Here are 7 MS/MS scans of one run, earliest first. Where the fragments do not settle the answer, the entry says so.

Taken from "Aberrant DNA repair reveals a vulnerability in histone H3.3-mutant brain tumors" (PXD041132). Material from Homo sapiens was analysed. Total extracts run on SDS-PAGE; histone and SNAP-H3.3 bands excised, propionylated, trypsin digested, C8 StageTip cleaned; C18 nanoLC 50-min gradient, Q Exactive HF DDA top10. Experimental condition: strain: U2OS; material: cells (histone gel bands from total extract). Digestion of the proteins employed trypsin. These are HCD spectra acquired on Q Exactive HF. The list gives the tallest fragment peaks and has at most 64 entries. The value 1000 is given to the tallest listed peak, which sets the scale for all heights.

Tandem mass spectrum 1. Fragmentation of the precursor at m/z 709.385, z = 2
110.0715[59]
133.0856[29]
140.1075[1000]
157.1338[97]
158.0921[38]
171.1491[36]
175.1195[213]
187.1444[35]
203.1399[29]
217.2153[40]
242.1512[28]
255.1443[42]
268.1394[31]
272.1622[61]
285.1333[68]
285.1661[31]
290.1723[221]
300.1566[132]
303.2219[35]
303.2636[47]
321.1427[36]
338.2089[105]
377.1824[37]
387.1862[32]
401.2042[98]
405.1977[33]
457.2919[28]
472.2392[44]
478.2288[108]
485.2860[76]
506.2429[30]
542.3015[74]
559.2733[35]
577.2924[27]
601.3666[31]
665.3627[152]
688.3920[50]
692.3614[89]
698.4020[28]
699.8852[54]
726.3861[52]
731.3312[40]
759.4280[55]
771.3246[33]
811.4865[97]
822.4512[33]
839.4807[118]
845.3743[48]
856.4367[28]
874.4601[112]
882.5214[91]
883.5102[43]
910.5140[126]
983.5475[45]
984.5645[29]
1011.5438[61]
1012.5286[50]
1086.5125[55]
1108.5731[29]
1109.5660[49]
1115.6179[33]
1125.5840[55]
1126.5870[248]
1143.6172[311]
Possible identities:
#1 QRSLGPSLATDK[Propionyl]S via the M+2 peak (0.90)
Matched peaks:
110.0715[59] ?
133.0856[29] ?
140.1075[1000] ?
157.1338[97] ?
158.0921[38] ?
171.1491[36] ?
175.1195[213] ?
187.1444[35] ?
203.1399[29] ?
217.2153[40] ?
242.1512[28] ?
255.1443[42] ?
268.1394[31] b2-NH3
272.1622[61] y2-H2O
285.1333[68] ?
285.1661[31] b2
290.1723[221] y2
300.1566[132] ?
303.2219[35] ?
303.2636[47] ?
321.1427[36] ?
338.2089[105] ?
377.1824[37] ?
387.1862[32] y3-H2O
401.2042[98] int(TDK[Propionyl])
405.1977[33] y3
457.2919[28] a4
472.2392[44] int(ATDK[Propionyl])
478.2288[108] ?
485.2860[76] b4
506.2429[30] y4
542.3015[74] b5
559.2733[35] y5-H2O
577.2924[27] y5
601.3666[31] ?
665.3627[152] ?
688.3920[50] ?
692.3614[89] ?
698.4020[28] ?
699.8852[54] ?
726.3861[52] b7
731.3312[40] ?
759.4280[55] ?
771.3246[33] ?
811.4865[97] ?
822.4512[33] b8-NH3
839.4807[118] b8
845.3743[48] ?
856.4367[28] y8-H2O
874.4601[112] y8
882.5214[91] a9
883.5102[43] ?
910.5140[126] b9
983.5475[45] ?
984.5645[29] ?
1011.5438[61] b10
1012.5286[50] ?
1086.5125[55] ?
1108.5731[29] b11-H2O
1109.5660[49] b11-NH3
1115.6179[33] ?
1125.5840[55] ?
1126.5870[248] b11
1143.6172[311] ?

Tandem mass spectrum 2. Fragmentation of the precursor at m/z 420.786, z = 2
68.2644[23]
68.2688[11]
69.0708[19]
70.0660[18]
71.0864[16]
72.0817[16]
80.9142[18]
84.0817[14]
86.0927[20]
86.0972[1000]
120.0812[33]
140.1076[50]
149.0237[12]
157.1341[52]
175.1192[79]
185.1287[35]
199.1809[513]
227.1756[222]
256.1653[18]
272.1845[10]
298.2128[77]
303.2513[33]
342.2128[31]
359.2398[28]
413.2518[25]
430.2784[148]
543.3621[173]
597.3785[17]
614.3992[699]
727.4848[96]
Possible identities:
#1 ILALAK[Propionyl]R (0.90)
Matched peaks:
68.2644[23] ?
68.2688[11] ?
69.0708[19] ?
70.0660[18] ?
71.0864[16] ?
72.0817[16] ?
80.9142[18] ?
84.0817[14] ?
86.0927[20] ?
86.0972[1000] Imm-L/I
120.0812[33] ?
140.1076[50] ?
149.0237[12] ?
157.1341[52] int(LA-CO)
175.1192[79] y1
185.1287[35] int(LA)
199.1809[513] a2
227.1756[222] b2
256.1653[18] int(AK[Propionyl])
272.1845[10] y4²⁺
298.2128[77] b3
303.2513[33] ?
342.2128[31] y2-NH3
359.2398[28] y2
413.2518[25] y3-NH3
430.2784[148] y3
543.3621[173] y4
597.3785[17] y5-NH3
614.3992[699] y5
727.4848[96] y6

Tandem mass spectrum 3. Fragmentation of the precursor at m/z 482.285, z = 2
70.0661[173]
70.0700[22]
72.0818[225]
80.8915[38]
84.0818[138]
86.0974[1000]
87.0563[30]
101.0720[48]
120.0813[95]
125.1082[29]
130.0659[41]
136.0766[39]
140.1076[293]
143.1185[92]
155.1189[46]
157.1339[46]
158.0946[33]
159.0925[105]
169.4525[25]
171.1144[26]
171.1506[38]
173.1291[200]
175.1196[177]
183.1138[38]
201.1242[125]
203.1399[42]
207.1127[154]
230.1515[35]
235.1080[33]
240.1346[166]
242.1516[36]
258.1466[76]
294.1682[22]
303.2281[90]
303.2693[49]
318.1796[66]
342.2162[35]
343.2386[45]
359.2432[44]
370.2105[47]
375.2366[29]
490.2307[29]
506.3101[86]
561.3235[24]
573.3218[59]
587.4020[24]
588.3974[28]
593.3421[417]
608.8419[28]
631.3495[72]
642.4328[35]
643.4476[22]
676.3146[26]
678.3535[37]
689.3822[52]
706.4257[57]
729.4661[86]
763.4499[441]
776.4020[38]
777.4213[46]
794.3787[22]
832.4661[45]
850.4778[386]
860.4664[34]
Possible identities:
#1 LSGLSFK[Propionyl]R (0.90)
Matched peaks:
70.0661[173] ?
70.0700[22] ?
72.0818[225] ?
80.8915[38] ?
84.0818[138] ?
86.0974[1000] Imm-L/I
87.0563[30] ?
101.0720[48] ?
120.0813[95] Imm-F
125.1082[29] ?
130.0659[41] ?
136.0766[39] ?
140.1076[293] ?
143.1185[92] int(GL-CO)
155.1189[46] ?
157.1339[46] ?
158.0946[33] y1-NH3
159.0925[105] ?
169.4525[25] ?
171.1144[26] int(GL)
171.1506[38] ?
173.1291[200] a2
175.1196[177] y1
183.1138[38] b2-H2O
201.1242[125] b2
203.1399[42] ?
207.1127[154] int(SF-CO)
230.1515[35] a3
235.1080[33] int(SF)
240.1346[166] b3-H2O
242.1516[36] ?
258.1466[76] b3
294.1682[22] ?
303.2281[90] ?
303.2693[49] ?
318.1796[66] ?
342.2162[35] y2-NH3
343.2386[45] ?
359.2432[44] y2
370.2105[47] ?
375.2366[29] ?
490.2307[29] ?
506.3101[86] y3
561.3235[24] ?
573.3218[59] ?
587.4020[24] ?
588.3974[28] ?
593.3421[417] y4
608.8419[28] ?
631.3495[72] ?
642.4328[35] ?
643.4476[22] ?
676.3146[26] ?
678.3535[37] ?
689.3822[52] ?
706.4257[57] y5
729.4661[86] ?
763.4499[441] y6
776.4020[38] ?
777.4213[46] ?
794.3787[22] ?
832.4661[45] y7-H2O
850.4778[386] y7
860.4664[34] ?

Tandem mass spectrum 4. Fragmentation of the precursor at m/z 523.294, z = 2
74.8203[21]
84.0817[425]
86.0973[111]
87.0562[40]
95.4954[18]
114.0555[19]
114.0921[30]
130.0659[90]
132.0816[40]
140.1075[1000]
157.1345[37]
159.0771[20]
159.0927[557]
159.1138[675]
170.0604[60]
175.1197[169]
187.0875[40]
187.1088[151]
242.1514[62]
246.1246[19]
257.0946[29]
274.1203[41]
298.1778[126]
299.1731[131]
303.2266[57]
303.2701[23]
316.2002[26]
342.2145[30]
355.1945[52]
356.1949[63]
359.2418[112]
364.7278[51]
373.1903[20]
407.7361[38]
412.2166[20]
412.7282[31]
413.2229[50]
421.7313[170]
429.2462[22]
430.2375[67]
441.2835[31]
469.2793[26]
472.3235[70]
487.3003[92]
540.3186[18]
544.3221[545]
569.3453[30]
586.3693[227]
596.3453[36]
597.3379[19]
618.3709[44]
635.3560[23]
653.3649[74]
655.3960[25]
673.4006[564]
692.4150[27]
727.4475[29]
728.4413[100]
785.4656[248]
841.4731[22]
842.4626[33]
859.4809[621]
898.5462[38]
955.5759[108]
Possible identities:
#1 SVWSNLK[Propionyl]R (0.90)
Matched peaks:
74.8203[21] ?
84.0817[425] ?
86.0973[111] Imm-L/I
87.0562[40] Imm-N
95.4954[18] ?
114.0555[19] ?
114.0921[30] ?
130.0659[90] ?
132.0816[40] ?
140.1075[1000] ?
157.1345[37] ?
159.0771[20] ?
159.0927[557] Imm-W
159.1138[675] a2
170.0604[60] ?
175.1197[169] y1
187.0875[40] ?
187.1088[151] b2
242.1514[62] ?
246.1246[19] int(WS-CO)
257.0946[29] ?
274.1203[41] int(WS)
298.1778[126] ?
299.1731[131] ?
303.2266[57] ?
303.2701[23] ?
316.2002[26] ?
342.2145[30] y2-NH3
355.1945[52] ?
356.1949[63] ?
359.2418[112] y2
364.7278[51] ?
373.1903[20] b3
407.7361[38] ?
412.2166[20] ?
412.7282[31] ?
413.2229[50] ?
421.7313[170] y6-NH3²⁺
429.2462[22] ?
430.2375[67] ?
441.2835[31] ?
469.2793[26] ?
472.3235[70] y3
487.3003[92] ?
540.3186[18] ?
544.3221[545] ?
569.3453[30] y4-NH3
586.3693[227] y4
596.3453[36] ?
597.3379[19] ?
618.3709[44] ?
635.3560[23] ?
653.3649[74] ?
655.3960[25] y5-H2O
673.4006[564] y5
692.4150[27] ?
727.4475[29] ?
728.4413[100] ?
785.4656[248] ?
841.4731[22] y6-H2O
842.4626[33] y6-NH3
859.4809[621] y6
898.5462[38] ?
955.5759[108] ?

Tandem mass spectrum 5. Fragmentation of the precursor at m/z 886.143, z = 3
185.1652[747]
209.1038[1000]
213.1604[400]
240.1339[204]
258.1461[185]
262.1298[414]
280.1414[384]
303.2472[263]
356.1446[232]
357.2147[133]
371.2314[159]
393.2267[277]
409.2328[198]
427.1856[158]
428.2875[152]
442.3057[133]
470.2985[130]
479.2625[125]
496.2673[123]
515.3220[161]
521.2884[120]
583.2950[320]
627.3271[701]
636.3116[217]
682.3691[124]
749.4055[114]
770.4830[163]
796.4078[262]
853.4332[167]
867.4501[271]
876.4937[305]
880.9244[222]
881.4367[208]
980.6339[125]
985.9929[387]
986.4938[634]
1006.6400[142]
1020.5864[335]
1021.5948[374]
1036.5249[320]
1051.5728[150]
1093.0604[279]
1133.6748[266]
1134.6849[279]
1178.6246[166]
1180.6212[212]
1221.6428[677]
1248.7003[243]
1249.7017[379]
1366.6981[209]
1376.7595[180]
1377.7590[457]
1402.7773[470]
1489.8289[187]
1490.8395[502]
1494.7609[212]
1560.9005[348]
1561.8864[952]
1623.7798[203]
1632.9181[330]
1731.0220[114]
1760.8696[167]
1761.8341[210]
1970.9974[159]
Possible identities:
#1 IVSGIITPIHEQWEK[Propionyl]ANVSSPHR via the M+2 peak (0.90)
Matched peaks:
185.1652[747] a2
209.1038[1000] ?
213.1604[400] b2
240.1339[204] int(SGI-H2O)
258.1461[185] int(SGI)
262.1298[414] ?
280.1414[384] ?
303.2472[263] ?
356.1446[232] ?
357.2147[133] b4
371.2314[159] int(SGII)
393.2267[277] ?
409.2328[198] y3
427.1856[158] ?
428.2875[152] ?
442.3057[133] a5
470.2985[130] b5
479.2625[125] ?
496.2673[123] y4
515.3220[161] ?
521.2884[120] ?
583.2950[320] y5
627.3271[701] ?
636.3116[217] ?
682.3691[124] y6
749.4055[114] ?
770.4830[163] ?
796.4078[262] y7
853.4332[167] ?
867.4501[271] y8
876.4937[305] ?
880.9244[222] y14²⁺
881.4367[208] ?
980.6339[125] ?
985.9929[387] y16²⁺
986.4938[634] y16²⁺ M+1
1006.6400[142] ?
1020.5864[335] ?
1021.5948[374] ?
1036.5249[320] y17²⁺
1051.5728[150] y9
1093.0604[279] y18²⁺
1133.6748[266] ?
1134.6849[279] ?
1178.6246[166] ?
1180.6212[212] y10
1221.6428[677] y21²⁺
1248.7003[243] ?
1249.7017[379] ?
1366.6981[209] y11
1376.7595[180] ?
1377.7590[457] ?
1402.7773[470] ?
1489.8289[187] ?
1490.8395[502] ?
1494.7609[212] y12
1560.9005[348] ?
1561.8864[952] ?
1623.7798[203] y13
1632.9181[330] ?
1731.0220[114] ?
1760.8696[167] y14
1761.8341[210] ?
1970.9974[159] y16

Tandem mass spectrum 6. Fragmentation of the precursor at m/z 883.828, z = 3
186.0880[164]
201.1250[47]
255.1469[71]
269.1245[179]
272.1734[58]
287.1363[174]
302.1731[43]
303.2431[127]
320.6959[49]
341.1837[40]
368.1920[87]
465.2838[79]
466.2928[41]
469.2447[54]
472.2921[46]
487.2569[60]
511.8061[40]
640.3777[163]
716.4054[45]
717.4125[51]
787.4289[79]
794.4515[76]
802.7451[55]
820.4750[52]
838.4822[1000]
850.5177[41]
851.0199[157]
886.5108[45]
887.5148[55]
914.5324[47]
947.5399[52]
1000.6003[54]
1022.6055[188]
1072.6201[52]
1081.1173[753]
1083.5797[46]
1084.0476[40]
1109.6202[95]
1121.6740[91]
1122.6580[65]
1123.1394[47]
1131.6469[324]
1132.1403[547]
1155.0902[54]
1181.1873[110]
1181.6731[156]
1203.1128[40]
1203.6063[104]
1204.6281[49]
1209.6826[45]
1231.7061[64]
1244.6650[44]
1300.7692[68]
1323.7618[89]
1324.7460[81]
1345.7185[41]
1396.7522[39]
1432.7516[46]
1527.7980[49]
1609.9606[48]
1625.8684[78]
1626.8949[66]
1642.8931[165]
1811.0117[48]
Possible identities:
#1 ANTVTPAVGRLEVSMVK[Propionyl]PTPGLTPR via the M+2 peak (0.40)
#2 something else (0.60)
Matched peaks:
186.0880[164] b2
201.1250[47] int(TV)
255.1469[71] y2-NH3
269.1245[179] b3-H2O
272.1734[58] y2
287.1363[174] b3
302.1731[43] int(TVT)
303.2431[127] ?
320.6959[49] y6²⁺
341.1837[40] ?
368.1920[87] b4-H2O
465.2838[79] ?
466.2928[41] ?
469.2447[54] b5-H2O
472.2921[46] ?
487.2569[60] b5
511.8061[40] y9²⁺
640.3777[163] y6
716.4054[45] ?
717.4125[51] ?
787.4289[79] ?
794.4515[76] ?
802.7451[55] ?
820.4750[52] y8-H2O
838.4822[1000] y8
850.5177[41] ?
851.0199[157] ?
886.5108[45] ?
887.5148[55] ?
914.5324[47] ?
947.5399[52] y17²⁺
1000.6003[54] ?
1022.6055[188] y9
1072.6201[52] y20-NH3²⁺
1081.1173[753] y20²⁺
1083.5797[46] ?
1084.0476[40] ?
1109.6202[95] ?
1121.6740[91] y10
1122.6580[65] ?
1123.1394[47] y21-NH3²⁺
1131.6469[324] y21²⁺
1132.1403[547] y21²⁺ M+1
1155.0902[54] ?
1181.1873[110] y22²⁺
1181.6731[156] a12
1203.1128[40] ?
1203.6063[104] ?
1204.6281[49] ?
1209.6826[45] b12
1231.7061[64] y23²⁺
1244.6650[44] ?
1300.7692[68] ?
1323.7618[89] ?
1324.7460[81] ?
1345.7185[41] ?
1396.7522[39] ?
1432.7516[46] ?
1527.7980[49] ?
1609.9606[48] ?
1625.8684[78] b16
1626.8949[66] ?
1642.8931[165] ?
1811.0117[48] ?

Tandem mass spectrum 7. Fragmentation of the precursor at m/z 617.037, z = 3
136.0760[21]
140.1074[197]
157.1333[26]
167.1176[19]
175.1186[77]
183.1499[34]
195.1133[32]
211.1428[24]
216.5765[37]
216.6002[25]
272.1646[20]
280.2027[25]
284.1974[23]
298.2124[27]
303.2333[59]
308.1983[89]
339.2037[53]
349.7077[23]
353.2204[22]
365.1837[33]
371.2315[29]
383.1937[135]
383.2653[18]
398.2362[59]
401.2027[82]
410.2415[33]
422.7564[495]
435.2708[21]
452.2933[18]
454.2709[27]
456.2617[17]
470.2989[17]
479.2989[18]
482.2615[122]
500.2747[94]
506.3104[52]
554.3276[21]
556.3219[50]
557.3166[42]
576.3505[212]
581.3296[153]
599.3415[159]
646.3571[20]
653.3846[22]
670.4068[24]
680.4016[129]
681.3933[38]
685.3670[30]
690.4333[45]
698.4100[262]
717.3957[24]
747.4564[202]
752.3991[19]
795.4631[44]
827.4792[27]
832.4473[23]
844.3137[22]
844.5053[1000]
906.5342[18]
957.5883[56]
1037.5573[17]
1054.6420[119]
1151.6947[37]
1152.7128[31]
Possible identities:
#1 ESK[Propionyl]VVVPPLPGK[Propionyl]AFLR (0.70)
#2 something else (0.30)
Matched peaks:
136.0760[21] ?
140.1074[197] ?
157.1333[26] ?
167.1176[19] int(PP-CO)
175.1186[77] y1
183.1499[34] int(PL-CO)
195.1133[32] int(PP)
211.1428[24] int(PL)
216.5765[37] ?
216.6002[25] ?
272.1646[20] ?
280.2027[25] ?
284.1974[23] int(K[Propionyl]V)
298.2124[27] int(VVV)
303.2333[59] ?
308.1983[89] int(PPL)
339.2037[53] int(PGK[Propionyl])
349.7077[23] b6²⁺
353.2204[22] int(SK[Propionyl]V-H2O)
365.1837[33] ?
371.2315[29] int(SK[Propionyl]V)
383.1937[135] b3-H2O
383.2653[18] int(K[Propionyl]VV)
398.2362[59] b7²⁺
401.2027[82] b3
410.2415[33] int(PGK[Propionyl]A)
422.7564[495] y7²⁺
435.2708[21] y3
452.2933[18] ?
454.2709[27] ?
456.2617[17] ?
470.2989[17] int(SK[Propionyl]VV)
479.2989[18] y8²⁺
482.2615[122] b4-H2O
500.2747[94] b4
506.3104[52] y4
554.3276[21] ?
556.3219[50] ?
557.3166[42] ?
576.3505[212] y10²⁺
581.3296[153] b5-H2O
599.3415[159] b5
646.3571[20] ?
653.3846[22] ?
670.4068[24] ?
680.4016[129] b6-H2O
681.3933[38] ?
685.3670[30] ?
690.4333[45] y5
698.4100[262] b6
717.3957[24] ?
747.4564[202] y6
752.3991[19] ?
795.4631[44] b7
827.4792[27] y7-NH3
832.4473[23] ?
844.3137[22] ?
844.5053[1000] y7
906.5342[18] ?
957.5883[56] y8
1037.5573[17] ?
1054.6420[119] y9
1151.6947[37] y10
1152.7128[31] ?